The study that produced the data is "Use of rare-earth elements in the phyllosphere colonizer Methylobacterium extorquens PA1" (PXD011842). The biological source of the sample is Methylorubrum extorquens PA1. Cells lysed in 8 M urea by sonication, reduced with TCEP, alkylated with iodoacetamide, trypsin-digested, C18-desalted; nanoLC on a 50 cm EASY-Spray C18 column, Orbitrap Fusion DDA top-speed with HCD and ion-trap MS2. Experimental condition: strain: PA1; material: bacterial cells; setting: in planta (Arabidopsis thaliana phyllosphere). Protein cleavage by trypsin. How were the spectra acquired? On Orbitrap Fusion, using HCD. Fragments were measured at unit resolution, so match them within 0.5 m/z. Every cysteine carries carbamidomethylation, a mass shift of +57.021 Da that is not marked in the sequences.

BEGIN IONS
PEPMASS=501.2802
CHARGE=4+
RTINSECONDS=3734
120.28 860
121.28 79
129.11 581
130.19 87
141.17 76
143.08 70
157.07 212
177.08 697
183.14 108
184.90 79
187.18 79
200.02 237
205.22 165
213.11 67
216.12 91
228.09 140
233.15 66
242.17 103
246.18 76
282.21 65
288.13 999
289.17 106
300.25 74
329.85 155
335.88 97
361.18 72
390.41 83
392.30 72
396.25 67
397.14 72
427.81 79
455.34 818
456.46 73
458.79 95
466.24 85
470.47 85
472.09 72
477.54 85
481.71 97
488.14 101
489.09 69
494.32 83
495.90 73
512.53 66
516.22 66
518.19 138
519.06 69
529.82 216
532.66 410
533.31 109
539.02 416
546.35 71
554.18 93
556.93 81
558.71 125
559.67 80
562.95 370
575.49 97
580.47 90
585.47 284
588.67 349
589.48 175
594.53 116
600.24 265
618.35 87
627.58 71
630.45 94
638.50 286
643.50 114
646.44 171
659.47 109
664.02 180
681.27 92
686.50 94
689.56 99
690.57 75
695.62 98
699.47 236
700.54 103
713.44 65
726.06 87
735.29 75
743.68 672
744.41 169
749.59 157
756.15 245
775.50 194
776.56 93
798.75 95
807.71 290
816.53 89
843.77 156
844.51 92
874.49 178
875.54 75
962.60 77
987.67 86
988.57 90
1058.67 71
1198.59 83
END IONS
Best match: GFIAKGELQALVEKDDLR (prob. 99%)
PTMs: none; Mass error: +1.1 ppm; Matched intensity: 38%; Cleavages seen: 11 of 17; Source protein: Transaldolase (tal, A0AAX3WE21); Neutral mass: 2001.092 Da; Order not shown by the fragments: G1-F2, I3-A4, G6-L8, L17-R18
Matched peaks:
288.13 y2
518.19 y4
646.44 y5
775.50 y6
874.49 y7
987.67 y8
494.32 y8 2+
1058.67 y9
529.82 y9 2+
743.68 y13 2+
807.71 y14 2+
539.02 y14 3+
600.24 y16 3+
205.22 b2
816.53 b8
157.07 y1-H2O
187.18 b2-H2O
300.25 b3-H2O
177.08 a2
546.35 a6
120.28 imm(F)
776.56 y6 13C
875.54 y7 13C